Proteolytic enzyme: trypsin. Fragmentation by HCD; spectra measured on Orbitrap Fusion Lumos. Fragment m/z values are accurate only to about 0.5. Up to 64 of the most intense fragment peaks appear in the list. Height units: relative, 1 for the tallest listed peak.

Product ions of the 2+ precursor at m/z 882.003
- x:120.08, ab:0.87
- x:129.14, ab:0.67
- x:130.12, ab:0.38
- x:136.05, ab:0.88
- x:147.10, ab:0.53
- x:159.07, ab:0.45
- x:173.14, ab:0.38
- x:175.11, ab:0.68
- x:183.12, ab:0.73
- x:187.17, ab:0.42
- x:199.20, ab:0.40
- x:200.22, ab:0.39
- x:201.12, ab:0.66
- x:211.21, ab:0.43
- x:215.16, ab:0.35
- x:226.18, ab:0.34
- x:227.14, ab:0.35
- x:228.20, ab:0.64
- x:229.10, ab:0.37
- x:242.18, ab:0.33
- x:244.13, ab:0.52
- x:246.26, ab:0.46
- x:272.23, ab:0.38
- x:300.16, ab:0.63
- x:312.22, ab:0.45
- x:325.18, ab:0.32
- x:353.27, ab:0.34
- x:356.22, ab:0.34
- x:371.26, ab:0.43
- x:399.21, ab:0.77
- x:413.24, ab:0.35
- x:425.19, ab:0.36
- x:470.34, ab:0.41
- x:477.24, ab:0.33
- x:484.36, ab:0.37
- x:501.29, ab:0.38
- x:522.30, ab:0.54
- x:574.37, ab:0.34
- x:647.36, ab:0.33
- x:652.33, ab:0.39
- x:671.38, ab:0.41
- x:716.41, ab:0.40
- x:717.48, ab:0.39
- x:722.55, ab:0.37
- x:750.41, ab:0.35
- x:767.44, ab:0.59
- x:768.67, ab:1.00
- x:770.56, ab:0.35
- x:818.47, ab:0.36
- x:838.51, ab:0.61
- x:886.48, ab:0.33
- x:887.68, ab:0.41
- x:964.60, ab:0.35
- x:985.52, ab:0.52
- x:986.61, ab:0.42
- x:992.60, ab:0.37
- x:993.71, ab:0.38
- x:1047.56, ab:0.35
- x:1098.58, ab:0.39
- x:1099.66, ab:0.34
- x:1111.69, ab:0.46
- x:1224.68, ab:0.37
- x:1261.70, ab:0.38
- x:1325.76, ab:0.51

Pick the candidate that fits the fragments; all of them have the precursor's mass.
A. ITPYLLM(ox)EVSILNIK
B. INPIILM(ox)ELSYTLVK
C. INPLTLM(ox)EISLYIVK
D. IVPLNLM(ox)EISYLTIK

C fits best. How many b and y ions match? 3 for A, 8 for B, 12 for C and 1 for D.

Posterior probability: 99%
Peak identities:
768.67 y13 2+
136.05 immonium Y
129.14 y1-H2O
228.20 b2
522.30 y4 or b5-NH3
147.10 y1
1325.76 y11
246.26 y2
1111.69 y9
652.33 b6
722.55 y6
1224.68 y10
964.60 y8
325.18 b3